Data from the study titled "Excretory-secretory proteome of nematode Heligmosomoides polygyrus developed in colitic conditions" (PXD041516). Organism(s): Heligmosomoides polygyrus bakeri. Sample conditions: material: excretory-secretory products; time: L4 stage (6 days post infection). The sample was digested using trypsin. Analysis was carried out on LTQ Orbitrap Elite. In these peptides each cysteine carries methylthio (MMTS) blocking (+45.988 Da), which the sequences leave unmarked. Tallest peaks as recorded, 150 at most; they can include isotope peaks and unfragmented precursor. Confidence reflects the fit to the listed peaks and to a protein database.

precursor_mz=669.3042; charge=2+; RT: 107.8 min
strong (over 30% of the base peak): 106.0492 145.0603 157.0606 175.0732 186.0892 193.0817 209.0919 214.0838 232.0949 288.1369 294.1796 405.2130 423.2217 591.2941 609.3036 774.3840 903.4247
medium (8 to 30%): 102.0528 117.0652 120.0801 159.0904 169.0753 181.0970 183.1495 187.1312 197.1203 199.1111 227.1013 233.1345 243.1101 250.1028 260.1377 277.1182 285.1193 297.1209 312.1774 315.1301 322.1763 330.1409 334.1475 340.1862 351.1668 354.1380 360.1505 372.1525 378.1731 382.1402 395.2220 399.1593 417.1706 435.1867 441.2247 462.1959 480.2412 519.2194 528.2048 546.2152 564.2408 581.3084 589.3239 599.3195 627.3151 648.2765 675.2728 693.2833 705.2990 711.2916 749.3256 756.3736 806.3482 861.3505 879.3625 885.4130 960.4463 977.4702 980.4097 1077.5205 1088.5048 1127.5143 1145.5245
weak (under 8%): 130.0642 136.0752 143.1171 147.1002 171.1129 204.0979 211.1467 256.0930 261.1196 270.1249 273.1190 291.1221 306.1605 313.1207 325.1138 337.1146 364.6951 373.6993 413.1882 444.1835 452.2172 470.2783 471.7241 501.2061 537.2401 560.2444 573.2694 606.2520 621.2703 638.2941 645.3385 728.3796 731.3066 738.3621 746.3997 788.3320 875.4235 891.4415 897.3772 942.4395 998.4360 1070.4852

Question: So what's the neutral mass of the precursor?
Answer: Neutral mass = 2 × (m/z − 1.00728) = 1336.594 Da.

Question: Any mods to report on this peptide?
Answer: No reportable modification.

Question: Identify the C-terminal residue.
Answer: The residue is serine (S).

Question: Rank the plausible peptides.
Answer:
#1 EPITWFEGQGSS [firm]

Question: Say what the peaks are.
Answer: y1 = 106.0492, GS-CO internal = 117.0652, immonium F = 120.0801, GS internal = 145.0603, immonium W = 159.0904, y2-H2O = 175.0732, GQ internal = 186.0892, y2 = 193.0817, a2 = 199.1111, b2-H2O = 209.0919, b2 = 227.1013, y3-H2O = 232.0949, GQG internal = 243.1101, y3 = 250.1028, QGS internal = 273.1190, FE internal = 277.1182, EGQ-H2O internal = 297.1209, EGQ internal = 315.1301, b3-H2O = 322.1763, GQGS internal = 330.1409, b3 = 340.1862, y4-H2O = 360.1505, EGQG internal = 372.1525, y5-H2O = 417.1706, b4-H2O = 423.2217, y5 = 435.1867, FEGQ internal = 462.1959, y6-H2O = 546.2152, TWFE internal = 564.2408, a5 = 599.3195, b5-H2O = 609.3036, b5 = 627.3151, PITWF internal = 645.3385, y7-H2O = 693.2833, y7 = 711.2916, b6-H2O = 756.3736, b6 = 774.3840, a7 = 875.4235, y8-H2O = 879.3625, b7-H2O = 885.4130, y8 = 897.3772, b7 = 903.4247, b8-H2O = 942.4395, b8 = 960.4463, y9-H2O = 980.4097, b9-H2O = 1070.4852, b9 = 1088.5048, b10-H2O = 1127.5143, b10 = 1145.5245

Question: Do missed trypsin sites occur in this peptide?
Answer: None present.

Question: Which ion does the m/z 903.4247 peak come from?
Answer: The annotation at m/z 903.4247 is b7, which stands for the first 7 residues (EPITWFE), charge 1+.

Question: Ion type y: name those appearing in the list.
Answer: y1, y2, y3, y5, y7 and y8.

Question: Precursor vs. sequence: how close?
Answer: Taking 669.3040 as the calculated m/z, the error equals +0.2 ppm.